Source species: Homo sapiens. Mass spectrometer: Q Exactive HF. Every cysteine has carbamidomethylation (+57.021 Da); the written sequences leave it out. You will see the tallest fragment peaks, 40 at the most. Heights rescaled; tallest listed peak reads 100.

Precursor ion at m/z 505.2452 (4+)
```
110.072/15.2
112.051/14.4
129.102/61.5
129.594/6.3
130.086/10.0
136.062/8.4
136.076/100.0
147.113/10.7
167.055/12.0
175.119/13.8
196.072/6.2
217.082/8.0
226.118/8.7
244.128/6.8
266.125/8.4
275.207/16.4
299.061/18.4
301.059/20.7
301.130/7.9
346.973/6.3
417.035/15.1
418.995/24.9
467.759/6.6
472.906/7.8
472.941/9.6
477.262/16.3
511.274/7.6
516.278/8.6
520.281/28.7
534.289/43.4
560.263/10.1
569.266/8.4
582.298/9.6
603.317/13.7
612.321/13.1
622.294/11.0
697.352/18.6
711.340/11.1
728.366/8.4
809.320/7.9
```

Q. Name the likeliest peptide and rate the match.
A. RVQS(+79.97)EEKLSPSYGSDKK (90%); or RVQSEEKLS(+79.97)PSYGSDKK (5%)

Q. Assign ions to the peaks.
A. 129.102 is y1-H2O | 129.594 is y2-NH3²⁺ | 130.086 is y1-NH3 | 136.076 is imm. Y | 147.113 is y1 | 244.128 is DK internal | 275.207 is y2 | 477.262 is y4 | 516.278 is y5-H2O | 520.281 is b9-H3PO4²⁺ | 534.289 is y5 | 560.263 is b9-H2O²⁺ | 569.266 is b9²⁺ | 582.298 is b5-H3PO4 | 612.321 is b11-H3PO4²⁺ | 697.352 is y6 | 711.340 is b6-H3PO4 | 809.320 is b6

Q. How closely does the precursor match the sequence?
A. That is an error of 0.0 ppm, since the calculated m/z is 505.2452.

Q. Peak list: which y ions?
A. y1, y2, y4, y5 and y6.

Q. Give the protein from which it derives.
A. Microtubule-associated serine/threonine-protein kinase 4 (MAST4, O15021), residues 1443 to 1459.